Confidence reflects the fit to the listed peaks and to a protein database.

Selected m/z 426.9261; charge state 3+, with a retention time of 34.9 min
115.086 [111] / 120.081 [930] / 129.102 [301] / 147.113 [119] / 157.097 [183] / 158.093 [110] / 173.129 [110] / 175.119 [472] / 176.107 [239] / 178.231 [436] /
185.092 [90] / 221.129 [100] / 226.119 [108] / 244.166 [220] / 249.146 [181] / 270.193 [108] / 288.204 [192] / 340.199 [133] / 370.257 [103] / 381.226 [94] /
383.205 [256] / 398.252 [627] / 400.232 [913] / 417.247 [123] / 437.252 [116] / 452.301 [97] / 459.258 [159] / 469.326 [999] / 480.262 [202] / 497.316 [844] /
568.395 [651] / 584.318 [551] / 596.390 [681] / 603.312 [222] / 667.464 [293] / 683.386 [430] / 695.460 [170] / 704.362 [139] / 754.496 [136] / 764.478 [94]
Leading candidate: RIQVVVSPPGAR, probability 99%
Modifications: none
Calculated monoisotopic mass: 1277.7568 Da
Precursor neutral mass: 1277.756 Da
Stretches of unproven order: R1-I2, P9-A11
Annotation:
115.086 [111] [?] / 120.081 [930] [?] / 129.102 [301] [?] / 147.113 [119] [?] / 157.097 [183] [int. SP-CO] / 158.093 [110] [y1-NH3] / 173.129 [110] [?] / 175.119 [472] [y1] / 176.107 [239] [?] / 178.231 [436] [?] /
185.092 [90] [int. SP] / 221.129 [100] [?] / 226.119 [108] [int. PGA] / 244.166 [220] [?] / 249.146 [181] [y5²⁺] / 270.193 [108] [b2] / 288.204 [192] [?] / 340.199 [133] [?] / 370.257 [103] [a3] / 381.226 [94] [b3-NH3] /
383.205 [256] [y4-NH3] / 398.252 [627] [b3] / 400.232 [913] [y4] / 417.247 [123] [?] / 437.252 [116] [?] / 452.301 [97] [?] / 459.258 [159] [?] / 469.326 [999] [a4] / 480.262 [202] [y5-NH3] / 497.316 [844] [b4] /
568.395 [651] [a5] / 584.318 [551] [y6] / 596.390 [681] [b5] / 603.312 [222] [?] / 667.464 [293] [a6] / 683.386 [430] [y7] / 695.460 [170] [b6] / 704.362 [139] [?] / 754.496 [136] [?] / 764.478 [94] [b7-H2O]

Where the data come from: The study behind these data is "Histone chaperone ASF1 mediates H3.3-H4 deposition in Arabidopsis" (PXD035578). Sampled organism(s): Arabidopsis thaliana. Experimental condition: strain: Col-0; method: IP-MS, 140 min gradient, Orbitrap. The peptides result from digestion with trypsin. For these spectra the fragmentation method was HCD.